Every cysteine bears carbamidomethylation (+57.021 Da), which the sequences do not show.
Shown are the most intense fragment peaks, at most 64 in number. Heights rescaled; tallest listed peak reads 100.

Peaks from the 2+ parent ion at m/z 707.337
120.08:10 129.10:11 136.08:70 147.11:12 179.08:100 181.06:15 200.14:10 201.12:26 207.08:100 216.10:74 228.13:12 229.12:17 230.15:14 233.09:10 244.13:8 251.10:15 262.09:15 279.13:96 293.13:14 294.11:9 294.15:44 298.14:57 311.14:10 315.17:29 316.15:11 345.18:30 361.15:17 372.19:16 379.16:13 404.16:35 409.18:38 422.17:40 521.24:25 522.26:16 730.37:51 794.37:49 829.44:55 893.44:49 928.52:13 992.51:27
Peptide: [Carbamyl]-YSQVVSNALDM[Oxidation]K (likely, 80%)
Annotated peaks: 129.10 is y1-H2O+ | 136.08 is imm(Y) | 147.11 is y1+ | 179.08 is a1+ | 200.14 is internal QV-CO | 201.12 is internal LD-CO | 207.08 is b1+ | 216.10 is internal SQ | 228.13 is internal QV | 229.12 is internal LD | 230.15 is y2-CH4SO+ | 294.11 is b2+ | 294.15 is y2+ | 315.17 is internal SQV | 345.18 is y3-CH4SO+ | 372.19 is internal VSNA | 404.16 is b3-H2O+ | 409.18 is y3+ | 422.17 is b3+ | 521.24 is b4+ | 522.26 is y4+ | 730.37 is y7-CH4SO+ | 794.37 is y7+ | 829.44 is y8-CH4SO+ | 893.44 is y8+ | 928.52 is y9-CH4SO+ | 992.51 is y9+

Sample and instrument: Taxon: Arabidopsis thaliana. Conditions of this sample: material: seedlings; genotype: expressing LTi6b-GFP; treatment: control bait LTi6b-GFP; time: 10 days old; extract: GFP-Trap immunoprecipitation, on-bead trypsin digest. The sample was digested using trypsin. Setup: Q Exactive, HCD.